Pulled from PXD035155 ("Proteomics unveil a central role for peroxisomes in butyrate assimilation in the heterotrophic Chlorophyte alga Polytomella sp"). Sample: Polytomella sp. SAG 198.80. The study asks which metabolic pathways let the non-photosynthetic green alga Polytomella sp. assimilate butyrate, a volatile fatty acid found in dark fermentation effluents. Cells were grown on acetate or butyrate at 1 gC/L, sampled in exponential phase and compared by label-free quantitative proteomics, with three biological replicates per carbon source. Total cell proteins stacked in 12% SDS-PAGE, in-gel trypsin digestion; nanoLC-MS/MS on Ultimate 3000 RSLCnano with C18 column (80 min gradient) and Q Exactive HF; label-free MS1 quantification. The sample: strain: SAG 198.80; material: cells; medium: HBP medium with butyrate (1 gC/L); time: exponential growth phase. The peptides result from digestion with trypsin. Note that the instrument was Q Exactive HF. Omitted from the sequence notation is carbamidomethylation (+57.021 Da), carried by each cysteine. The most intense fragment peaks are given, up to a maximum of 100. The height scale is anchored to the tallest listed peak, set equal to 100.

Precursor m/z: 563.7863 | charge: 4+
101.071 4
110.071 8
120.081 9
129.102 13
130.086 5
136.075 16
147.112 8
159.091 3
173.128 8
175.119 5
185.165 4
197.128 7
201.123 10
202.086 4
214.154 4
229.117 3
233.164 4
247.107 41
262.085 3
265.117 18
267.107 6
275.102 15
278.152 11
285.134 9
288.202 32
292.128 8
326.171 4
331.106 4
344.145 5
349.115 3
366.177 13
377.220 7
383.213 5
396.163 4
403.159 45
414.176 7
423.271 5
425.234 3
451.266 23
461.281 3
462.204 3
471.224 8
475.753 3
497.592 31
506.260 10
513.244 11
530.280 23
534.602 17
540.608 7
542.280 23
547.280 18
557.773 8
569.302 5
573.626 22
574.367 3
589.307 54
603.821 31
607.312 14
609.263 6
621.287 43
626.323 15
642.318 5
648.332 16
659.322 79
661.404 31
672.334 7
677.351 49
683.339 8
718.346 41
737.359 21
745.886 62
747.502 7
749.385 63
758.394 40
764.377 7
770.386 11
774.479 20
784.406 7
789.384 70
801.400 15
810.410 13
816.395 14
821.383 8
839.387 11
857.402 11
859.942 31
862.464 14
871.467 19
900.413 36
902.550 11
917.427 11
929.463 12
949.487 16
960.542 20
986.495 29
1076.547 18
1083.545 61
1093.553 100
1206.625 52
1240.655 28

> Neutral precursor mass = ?
Mass (neutral) 2251.116 Da, computed as (m/z − 1.00728) × 4.

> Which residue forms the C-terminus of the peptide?
K, that is, lysine.

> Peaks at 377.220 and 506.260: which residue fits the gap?
The peaks are 129.040 apart, matching glutamate (E) with residue mass 129.043.

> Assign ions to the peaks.
mz,ion
147.112,y1 +K
278.152,y2 +M
377.220,y3 +V
506.260,y4 +E
621.287,y5 +D
749.385,y6 +K
862.464,y7 +L
949.487,y8 +S
1093.553,y10 +GS
547.280,y10^2
1206.625,y11 +L
603.821,y11^2
677.351,y12^2 +F
745.886,y13^2 +H
497.592,y13^3
810.410,y14^2 +E
540.608,y14^3
859.942,y15^2 +V
573.626,y15^3
129.102,y1-H2O
130.086,y1-NH3
801.400,y14-H2O^2
275.102,b2-H2O
403.159,b3-H2O
929.463,b16-H2O^2
265.117,a2
173.128,int SL-CO
201.123,int SL
229.117,int VE
267.107,int EH
285.134,int HF
292.128,int YQ
344.145,int DEV
366.177,int VEH
396.163,int EHF-H2O
414.176,int EHF
513.244,int VEHF
101.071,Imm-Q
110.071,Imm-H
120.081,Imm-F
136.075,Imm-Y

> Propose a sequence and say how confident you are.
{"EYQIVEHFLGSSLKDEVMK": "secure"}
Probable second peptide in the scan: M(ox)NSIFPDLVEFHAR [z=3] - y1 175.119, b2 262.085, b3 349.115, y3 383.213, y4 530.280, y5 659.322, y6 758.394